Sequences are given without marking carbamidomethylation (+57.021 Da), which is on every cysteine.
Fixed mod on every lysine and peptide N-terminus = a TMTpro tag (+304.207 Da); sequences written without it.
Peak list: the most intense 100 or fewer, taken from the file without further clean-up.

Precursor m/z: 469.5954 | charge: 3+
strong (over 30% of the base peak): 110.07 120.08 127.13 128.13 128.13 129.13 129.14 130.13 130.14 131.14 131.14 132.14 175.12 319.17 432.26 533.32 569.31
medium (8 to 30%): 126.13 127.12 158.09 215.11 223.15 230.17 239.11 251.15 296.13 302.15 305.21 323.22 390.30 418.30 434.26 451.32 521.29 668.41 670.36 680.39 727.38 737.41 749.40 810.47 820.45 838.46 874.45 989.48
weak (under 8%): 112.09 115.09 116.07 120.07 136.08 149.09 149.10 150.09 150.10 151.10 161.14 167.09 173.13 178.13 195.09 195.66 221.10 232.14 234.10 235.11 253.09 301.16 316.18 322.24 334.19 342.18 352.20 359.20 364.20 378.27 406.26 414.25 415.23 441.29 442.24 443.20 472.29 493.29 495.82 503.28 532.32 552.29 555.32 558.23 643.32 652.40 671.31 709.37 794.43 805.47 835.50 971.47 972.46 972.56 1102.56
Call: IDFGTHISGR
Confidence: almost certain, 99%
Mods: only the fixed ones; Elemental formula: C56[13C]7H100N16[15N]2O18; Calculated mass: 1405.7639 Da; Precursor error: +0.4 ppm; Share of listed intensity explained: 84%; Bonds covered: 9 of 9; Protein: Methionine aminopeptidase 2 (Metap2, O08663); Order taken from the database: none
Interpreted peaks: 175.12 = y1, 232.14 = y2, 319.17 = y3, 432.26 = y4, 569.31 = y5, 670.36 = y6, 727.38 = y7, 364.20 = y7^2+, 874.45 = y8, 989.48 = y9, 418.30 = b1, 533.32 = b2, 680.39 = b3, 737.41 = b4, 838.46 = b5, 158.09 = y1-NH3, 215.11 = y2-NH3, 301.16 = y3-H2O, 302.15 = y3-NH3, 414.25 = y4-H2O, 415.23 = y4-NH3, 552.29 = y5-NH3, 709.37 = y7-H2O, 971.47 = y9-H2O, 972.46 = y9-NH3, 820.45 = b5-H2O, 390.30 = a1, 652.40 = a3, 810.47 = a5, 221.10 = internal TH-H2O, 223.15 = internal HI-CO, 239.11 = internal TH, 251.15 = internal HI, 296.13 = internal GTH, 334.19 = internal THI-H2O, 352.20 = internal THI, 443.20 = internal FGTH, 110.07 = imm. H, 112.09 = imm. R-NH3, 120.08 = imm. F, 305.21 = intact tag, 126.13 = tag reporter, 127.12 = tag reporter, 127.13 = tag reporter, 128.13 = tag reporter, 128.13 = tag reporter, 129.13 = tag reporter, 129.14 = tag reporter, 130.13 = tag reporter, 130.14 = tag reporter, 131.14 = tag reporter, 131.14 = tag reporter, 132.14 = tag reporter

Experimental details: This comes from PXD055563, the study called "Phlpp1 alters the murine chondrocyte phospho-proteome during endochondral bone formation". The sample comes from Mus musculus. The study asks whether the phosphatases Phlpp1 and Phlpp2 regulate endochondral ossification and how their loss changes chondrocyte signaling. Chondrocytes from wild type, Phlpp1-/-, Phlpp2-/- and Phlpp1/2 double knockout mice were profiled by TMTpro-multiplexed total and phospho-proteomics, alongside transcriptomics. Conditions of this sample: material: chondrocytes; extract: total protein (unenriched); fraction: 09. enzyme=trypsin. MS used: Orbitrap Fusion Lumos.